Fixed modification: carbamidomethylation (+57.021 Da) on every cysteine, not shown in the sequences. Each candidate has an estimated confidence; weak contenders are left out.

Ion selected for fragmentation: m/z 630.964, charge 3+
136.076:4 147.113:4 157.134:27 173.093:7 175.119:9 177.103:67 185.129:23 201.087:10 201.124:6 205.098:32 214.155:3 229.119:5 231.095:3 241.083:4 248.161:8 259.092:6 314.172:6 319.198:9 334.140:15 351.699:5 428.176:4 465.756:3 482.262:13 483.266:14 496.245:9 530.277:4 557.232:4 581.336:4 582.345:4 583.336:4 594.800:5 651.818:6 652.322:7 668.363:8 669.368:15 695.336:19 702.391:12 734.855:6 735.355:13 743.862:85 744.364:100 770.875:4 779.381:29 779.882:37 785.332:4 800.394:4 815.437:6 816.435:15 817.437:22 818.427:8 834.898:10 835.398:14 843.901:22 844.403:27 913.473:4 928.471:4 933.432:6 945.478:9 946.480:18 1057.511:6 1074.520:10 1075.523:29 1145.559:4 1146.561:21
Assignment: GFEAPSNEELDELRER
Probability: 99%
Chemical formula: C79H123N23O31
Intensity explained: 64%
Bonds covered: 10 of 15
Organism: Gibberella zeae
Residues whose order the peaks leave open: G1-F2, L10-D11, E12-E15
Peak labels:
173.093 → int. EA-CO
175.119 → y1
177.103 → a2
201.087 → int. EA
201.124 → int. LD-CO
205.098 → b2
229.119 → int. LD
241.083 → int. EE-H2O
259.092 → int. EE
334.140 → b3
351.699 → y5++
428.176 → int. PSNE
465.756 → y7++
530.277 → y8++
594.800 → y9++
651.818 → y10++
652.322 → y10++ isotope
695.336 → y11++
702.391 → y5
734.855 → y12-H2O++
735.355 → y12-NH3++
743.862 → y12++
744.364 → y12++ isotope
770.875 → y13-NH3++
779.381 → y13++
779.882 → y13++ isotope
800.394 → y6-NH3
834.898 → y14-H2O++
835.398 → y14-H2O++ isotope
843.901 → y14++
844.403 → y14++ isotope
913.473 → y7-NH3

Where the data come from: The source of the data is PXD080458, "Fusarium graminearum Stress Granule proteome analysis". Origin (species): Fusarium graminearum. Sample conditions: extract: stress granule-enriched fraction. Proteins were digested with trypsin. Acquisition was done on Q Exactive.